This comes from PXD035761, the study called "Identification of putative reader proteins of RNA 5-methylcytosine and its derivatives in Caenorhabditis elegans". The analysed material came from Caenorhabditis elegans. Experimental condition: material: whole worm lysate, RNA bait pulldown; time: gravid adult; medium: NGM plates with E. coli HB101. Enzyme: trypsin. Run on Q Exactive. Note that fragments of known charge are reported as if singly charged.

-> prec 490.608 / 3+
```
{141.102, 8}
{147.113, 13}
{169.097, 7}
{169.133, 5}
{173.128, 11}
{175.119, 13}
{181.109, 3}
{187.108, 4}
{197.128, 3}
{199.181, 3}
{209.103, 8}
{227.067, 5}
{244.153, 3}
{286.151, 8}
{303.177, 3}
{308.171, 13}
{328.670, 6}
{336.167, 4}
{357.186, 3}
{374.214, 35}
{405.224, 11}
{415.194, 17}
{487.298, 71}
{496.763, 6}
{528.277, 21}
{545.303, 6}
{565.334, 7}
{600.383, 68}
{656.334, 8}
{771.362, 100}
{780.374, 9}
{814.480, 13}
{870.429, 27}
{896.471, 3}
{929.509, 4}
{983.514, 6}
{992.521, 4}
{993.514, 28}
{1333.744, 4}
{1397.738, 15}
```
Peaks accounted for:
b6 771.362
y4 487.298
y5 600.383
y3 374.214
b7 870.429
b4 528.277
b3 415.194
y7 814.480
y1 175.119
b2 286.151
b5 656.334
b8 983.514
b5 2+ 328.670
y2 303.177
y3-NH3 357.186
y4 2+ 244.153
Best candidate: REELQN(+0.98)VIIAQR - 99%
Mods: deamidation on N6
Molecular formula: C62H108N20O21
Calculated monoisotopic mass: 1468.7998 Da
Share of listed intensity explained: 68%
Bond coverage: 10 of 11
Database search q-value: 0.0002
Source protein: Large ribosomal subunit protein eL36 (rpl-36, P49181)
Species: Caenorhabditis elegans
Observed mass: 1468.802 Da